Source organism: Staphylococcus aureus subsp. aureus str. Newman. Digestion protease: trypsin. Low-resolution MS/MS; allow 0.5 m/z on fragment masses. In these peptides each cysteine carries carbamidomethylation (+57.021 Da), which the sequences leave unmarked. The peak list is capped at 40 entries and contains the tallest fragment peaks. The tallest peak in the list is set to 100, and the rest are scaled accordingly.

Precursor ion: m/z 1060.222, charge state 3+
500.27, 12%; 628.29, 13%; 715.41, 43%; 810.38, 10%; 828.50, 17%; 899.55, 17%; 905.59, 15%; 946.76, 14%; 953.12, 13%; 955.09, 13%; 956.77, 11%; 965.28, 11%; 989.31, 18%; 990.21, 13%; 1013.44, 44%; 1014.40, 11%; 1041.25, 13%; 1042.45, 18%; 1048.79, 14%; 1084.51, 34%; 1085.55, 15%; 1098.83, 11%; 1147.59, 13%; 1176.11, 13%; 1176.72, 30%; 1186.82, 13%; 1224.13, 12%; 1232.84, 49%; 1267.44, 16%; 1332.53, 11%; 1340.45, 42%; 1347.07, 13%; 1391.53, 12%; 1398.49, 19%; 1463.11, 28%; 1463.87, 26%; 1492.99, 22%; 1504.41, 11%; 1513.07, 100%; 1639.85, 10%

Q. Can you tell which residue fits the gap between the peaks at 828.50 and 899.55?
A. The residue matching the gap of 71.05 is alanine (A), residue mass 71.04.

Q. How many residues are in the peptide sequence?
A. The peptide is 30 residues long.

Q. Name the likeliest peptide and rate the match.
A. IEGSLEEVVK(+8)DADVFIGVSVANALSQDMVK(+8) - almost certain

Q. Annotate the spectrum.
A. y5 628.29, y6 715.41, y7 828.50, y8 899.55, y9 1013.44, y10 1084.51, b9 956.77, b14 1492.99, b15 1639.85, b17++ 905.59, b18++ 955.09, b23++ 1176.11, b24++ 1232.84, b28++ 1463.11, b29++ 1513.07, y7-H2O 810.38, y4 or b5 500.27, b25-H2O++ or y24-NH3++ 1267.44, y25++ or b26++ 1340.45, y9 isotope 1014.40, y10 isotope 1085.55

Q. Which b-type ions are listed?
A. b9, b14, b15, b17, b18, b23, b24, b28 and b29.

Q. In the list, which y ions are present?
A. y5, y6, y7, y8, y9 and y10.

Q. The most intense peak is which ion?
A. At m/z 1513.07: b29++, corresponding to the first 29 residues (IEGSLEEVVKDADVFIGVSVANALSQDMV), charge 2+.